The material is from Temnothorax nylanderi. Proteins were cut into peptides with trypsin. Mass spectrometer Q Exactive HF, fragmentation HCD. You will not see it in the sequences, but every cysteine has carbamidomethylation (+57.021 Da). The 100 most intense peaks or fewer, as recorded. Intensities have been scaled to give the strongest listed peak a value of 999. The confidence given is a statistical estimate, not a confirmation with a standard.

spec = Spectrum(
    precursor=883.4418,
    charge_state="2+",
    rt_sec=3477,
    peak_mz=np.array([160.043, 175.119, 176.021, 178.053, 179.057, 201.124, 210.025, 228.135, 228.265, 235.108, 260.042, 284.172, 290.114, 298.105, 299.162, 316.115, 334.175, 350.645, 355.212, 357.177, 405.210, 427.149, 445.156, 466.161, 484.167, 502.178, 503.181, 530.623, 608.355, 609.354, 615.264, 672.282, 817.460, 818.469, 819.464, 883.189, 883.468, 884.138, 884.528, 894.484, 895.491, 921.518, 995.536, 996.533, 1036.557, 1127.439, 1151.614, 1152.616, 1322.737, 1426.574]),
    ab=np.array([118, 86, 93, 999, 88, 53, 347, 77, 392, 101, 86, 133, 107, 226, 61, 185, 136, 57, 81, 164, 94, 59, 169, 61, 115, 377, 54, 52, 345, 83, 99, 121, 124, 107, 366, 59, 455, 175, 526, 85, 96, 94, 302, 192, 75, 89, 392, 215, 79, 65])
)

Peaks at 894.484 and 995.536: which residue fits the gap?
With a residue mass of 101.048, threonine (T) matches the gap of 101.052.

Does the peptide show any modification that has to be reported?
Yes, it has acetylation on the N-terminus.

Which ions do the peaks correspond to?
  228.135 internal GLG
  284.172 y2+
  298.105 b3-H2O+
  316.115 b3+
  357.177 internal EGLG
  427.149 b4-H2O+
  445.156 b4+
  484.167 b5-H2O+
  502.178 b5+
  503.181 b5+ 13C
  608.355 y5+
  609.354 y5+ 13C
  615.264 b6+
  672.282 b7+
  894.484 y8+
  895.491 y8+ 13C
  995.536 y9+
  996.533 y9+ 13C
  1151.614 y11+
  1152.616 y11+ 13C

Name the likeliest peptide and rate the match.
(+42.01)-GSEEGLGVTTGQPNLHK, 99%

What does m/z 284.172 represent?
m/z 284.172 represents y2+, namely the last 2 residues (HK), charge 1+.

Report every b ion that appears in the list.
b3, b4, b5, b6 and b7.

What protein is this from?
Histone-lysine N-methyltransferase Su(Var)3-9-like isoform X1 (LOC112460781, A0A6J1QLG7, Temnothorax curvispinosus), residues 2 to 18; it is shared, with other genes numbering 1.